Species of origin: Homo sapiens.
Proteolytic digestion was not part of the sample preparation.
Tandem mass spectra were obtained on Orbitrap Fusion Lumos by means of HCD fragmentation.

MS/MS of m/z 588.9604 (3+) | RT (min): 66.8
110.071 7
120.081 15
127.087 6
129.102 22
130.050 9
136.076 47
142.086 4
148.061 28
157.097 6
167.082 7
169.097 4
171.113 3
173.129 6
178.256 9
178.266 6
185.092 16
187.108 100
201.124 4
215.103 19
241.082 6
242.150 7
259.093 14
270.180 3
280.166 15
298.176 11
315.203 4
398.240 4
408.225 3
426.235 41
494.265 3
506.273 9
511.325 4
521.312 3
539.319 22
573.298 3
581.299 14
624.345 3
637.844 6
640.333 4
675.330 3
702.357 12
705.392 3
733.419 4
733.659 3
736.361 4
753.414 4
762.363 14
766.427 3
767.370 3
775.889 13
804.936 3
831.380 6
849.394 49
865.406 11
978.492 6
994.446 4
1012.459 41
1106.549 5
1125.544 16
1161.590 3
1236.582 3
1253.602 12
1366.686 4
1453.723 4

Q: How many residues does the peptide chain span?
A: The peptide has 15 residues.

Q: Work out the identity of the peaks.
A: y1 +E (148.061) | y5 (675.330) | y6 +S (762.363) | y7 +S (849.394) | y8 +Y (1012.459) | y9 +I (1125.544) | y10 +Q (1253.602) | y11 +I (1366.686) | y12 +S (1453.723) | y13^2+ +P (775.889) | b2 +DV (215.103) | b6 (640.333) | b7 +I (753.414) | y1-18 (130.050) | y2-18 (259.093) | y7-18 (831.380) | y8-18 (994.446) | y10-17 (1236.582) | y13-17^2+ (767.370) | b5-18 (494.265) | a2 (187.108) | int. PS-28 (157.097) | int. PS-18 (167.082) | int. SI-28 (173.129) | int. PS (185.092) | int. SI (201.124) | int. IQ (242.150) | int. PSI-18 (280.166) | int. PSI (298.176) | int. PSIQ (426.235) | int. PSIQI (539.319) | imm. Y (136.076)

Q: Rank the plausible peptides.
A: DVPSIQIYSSRELEE (prob. 99%)